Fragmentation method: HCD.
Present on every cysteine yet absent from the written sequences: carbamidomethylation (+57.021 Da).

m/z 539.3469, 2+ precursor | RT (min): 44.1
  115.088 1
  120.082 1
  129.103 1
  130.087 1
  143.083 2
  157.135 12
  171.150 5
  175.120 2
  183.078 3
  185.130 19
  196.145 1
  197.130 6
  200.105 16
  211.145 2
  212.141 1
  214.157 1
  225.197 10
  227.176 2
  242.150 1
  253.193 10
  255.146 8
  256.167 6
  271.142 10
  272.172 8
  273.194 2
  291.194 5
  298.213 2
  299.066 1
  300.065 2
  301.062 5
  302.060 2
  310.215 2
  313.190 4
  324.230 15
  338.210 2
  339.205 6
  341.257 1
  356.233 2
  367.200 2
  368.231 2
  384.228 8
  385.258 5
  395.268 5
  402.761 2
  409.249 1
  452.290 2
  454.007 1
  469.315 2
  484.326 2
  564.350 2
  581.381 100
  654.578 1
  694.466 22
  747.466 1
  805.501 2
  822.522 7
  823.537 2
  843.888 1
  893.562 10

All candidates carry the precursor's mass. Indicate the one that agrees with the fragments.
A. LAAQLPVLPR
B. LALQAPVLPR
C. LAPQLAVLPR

LAAQLPVLPR, listed as A.

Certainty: near certain, 99%
Peak labels: {"581.381": "y5", "694.466": "y6", "185.130": "b2", "200.105": "int(AQ)", "157.135": "a2", "893.562": "y8", "271.142": "int(AAQ)", "272.172": "y2", "255.146": "y2-NH3", "384.228": "b4", "822.522": "y7", "256.167": "b3", "339.205": "int(QLP)", "197.130": "int(PV)", "291.194": "y5 2+", "385.258": "y3", "313.190": "int(AQL)", "175.120": "y1", "805.501": "y7-NH3", "564.350": "y5-NH3", "368.231": "y3-NH3", "310.215": "int(LPV)", "143.083": "int(AA)", "484.326": "y4", "356.233": "a4", "367.200": "b4-NH3", "211.145": "int(LP)", "214.157": "int(QL-CO)", "242.150": "int(QL)", "115.088": "int(AA-CO)"}